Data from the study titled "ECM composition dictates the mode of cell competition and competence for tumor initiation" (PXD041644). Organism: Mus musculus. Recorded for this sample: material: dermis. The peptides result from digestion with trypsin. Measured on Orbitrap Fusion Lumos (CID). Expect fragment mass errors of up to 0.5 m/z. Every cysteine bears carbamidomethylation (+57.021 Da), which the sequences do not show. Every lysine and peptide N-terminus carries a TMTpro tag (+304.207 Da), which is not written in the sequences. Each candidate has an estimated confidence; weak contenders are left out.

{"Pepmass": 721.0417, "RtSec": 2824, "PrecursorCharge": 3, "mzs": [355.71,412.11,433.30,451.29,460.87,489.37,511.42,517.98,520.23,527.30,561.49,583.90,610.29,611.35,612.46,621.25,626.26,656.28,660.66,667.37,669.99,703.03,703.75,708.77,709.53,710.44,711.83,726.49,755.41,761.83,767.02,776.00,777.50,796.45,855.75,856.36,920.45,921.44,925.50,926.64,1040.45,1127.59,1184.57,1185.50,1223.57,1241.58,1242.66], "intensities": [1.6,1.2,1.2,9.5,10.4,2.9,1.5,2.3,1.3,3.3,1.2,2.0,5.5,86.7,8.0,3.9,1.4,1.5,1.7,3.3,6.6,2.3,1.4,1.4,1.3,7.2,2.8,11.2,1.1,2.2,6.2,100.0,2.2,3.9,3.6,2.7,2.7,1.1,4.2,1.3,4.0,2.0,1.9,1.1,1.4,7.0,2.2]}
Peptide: GASFEEDSGGPLVCK (0.99)
Formula: C81[13C]14H151N19[15N]4O31S
Monoisotopic mass: 2160.1018 Da
Precursor mass error: +0.7 ppm
Bond coverage: 11 of 14
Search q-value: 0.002
Order taken from the database: G1-F4
Peaks accounted for: 451.29 = y1, 460.87 = y5++, 489.37 = y6++, 517.98 = y7++, 583.90 = b9-H2O++, 611.35 = y2, 612.46 = y2 iso1, 621.25 = b10++, 667.37 = b4, 669.99 = b11++, 710.44 = y3, 726.49 = b12++, 767.02 = b13-H2O++, 776.00 = b13++, 796.45 = b5, 920.45 = y5, 921.44 = y5 iso1, 925.50 = b6, 926.64 = b6 iso1, 1040.45 = b7, 1184.57 = b9, 1185.50 = b9 iso1, 1241.58 = b10, 1242.66 = b10 iso1